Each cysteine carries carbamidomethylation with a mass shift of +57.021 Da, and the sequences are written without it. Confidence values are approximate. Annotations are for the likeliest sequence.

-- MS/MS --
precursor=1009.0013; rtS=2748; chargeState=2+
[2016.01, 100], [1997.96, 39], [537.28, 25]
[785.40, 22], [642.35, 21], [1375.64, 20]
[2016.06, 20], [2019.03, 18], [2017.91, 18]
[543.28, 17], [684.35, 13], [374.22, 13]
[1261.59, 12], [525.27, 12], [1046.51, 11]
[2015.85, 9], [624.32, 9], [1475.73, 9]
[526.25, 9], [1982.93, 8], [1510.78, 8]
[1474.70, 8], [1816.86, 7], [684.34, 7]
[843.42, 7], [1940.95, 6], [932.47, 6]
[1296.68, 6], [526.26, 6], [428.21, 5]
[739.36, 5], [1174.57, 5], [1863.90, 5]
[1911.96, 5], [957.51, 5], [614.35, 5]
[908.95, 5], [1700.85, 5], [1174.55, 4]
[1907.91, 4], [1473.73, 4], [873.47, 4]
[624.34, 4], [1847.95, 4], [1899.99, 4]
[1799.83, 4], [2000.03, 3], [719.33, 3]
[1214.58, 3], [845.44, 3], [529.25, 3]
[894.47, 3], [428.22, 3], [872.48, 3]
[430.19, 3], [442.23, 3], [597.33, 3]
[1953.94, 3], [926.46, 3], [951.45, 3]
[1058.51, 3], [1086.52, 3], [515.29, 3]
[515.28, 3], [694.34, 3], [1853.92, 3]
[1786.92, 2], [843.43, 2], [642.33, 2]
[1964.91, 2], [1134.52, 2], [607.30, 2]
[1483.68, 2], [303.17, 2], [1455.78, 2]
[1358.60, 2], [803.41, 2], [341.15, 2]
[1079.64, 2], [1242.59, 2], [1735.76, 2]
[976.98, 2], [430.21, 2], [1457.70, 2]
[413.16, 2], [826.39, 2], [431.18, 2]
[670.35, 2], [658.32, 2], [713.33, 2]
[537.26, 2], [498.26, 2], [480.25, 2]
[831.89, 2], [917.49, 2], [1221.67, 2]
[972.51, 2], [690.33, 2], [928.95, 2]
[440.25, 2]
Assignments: 303.17 [y2] | 374.22 [y3] | 537.28 [y4] | 684.34 [y5] | 785.40 [y6] | 932.47 [y7] | 1046.51 [y8] | 1174.57 [y9] | 1261.59 [y10] | 1375.64 [y11] | 1474.70 [y12] | 1816.86 [y15] | 908.95 [y15++] | 430.19 [b4] | 543.28 [b5] | 642.35 [b6] | 843.42 [b8] | 1358.60 [y11-NH3] | 1457.70 [y12-NH3] | 1799.83 [y15-NH3] | 413.16 [b4-NH3] | 525.27 [b5-H2O] | 526.25 [b5-NH3] | 624.34 [b6-H2O] | 739.36 [b7-NH3] | 826.39 [b8-NH3] | 1214.58 [b11-H2O] | 515.28 [a5] | 614.35 [a6] | 442.23 [internal-VDNL]
Proposed sequence: TVDNLVNSQNFTFYAQR
Match confidence: secure, 99%
Mods: none
Elemental formula: C89H133N25O29
Monoisotopic mass: 2015.9701 Da
Mass error: +8.9 ppm
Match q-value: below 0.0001
Protein's organism: Chryseobacterium nematophagum
Residues whose order the peaks leave open: T1-V2, D3-N4, Q16-R17
Apparently also in the isolation window: DLTFQNPEISSITIDGHK, charge 2, m/z 1008.01; its peaks: 670.35 [y6] | 719.33 [b6] | 957.51 [y9] | 1058.51 [b9] | 1296.68 [y12] | 1899.99 [y17]

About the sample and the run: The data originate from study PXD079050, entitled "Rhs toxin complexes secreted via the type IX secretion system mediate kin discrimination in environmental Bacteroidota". The sample was sourced from Chryseobacterium nematophagum. Recorded for this sample: material: culture supernatant (secreted proteins); time: overnight culture; extract: TCA precipitation. Digested with trypsin. Tandem mass spectra were obtained on timsTOF HT.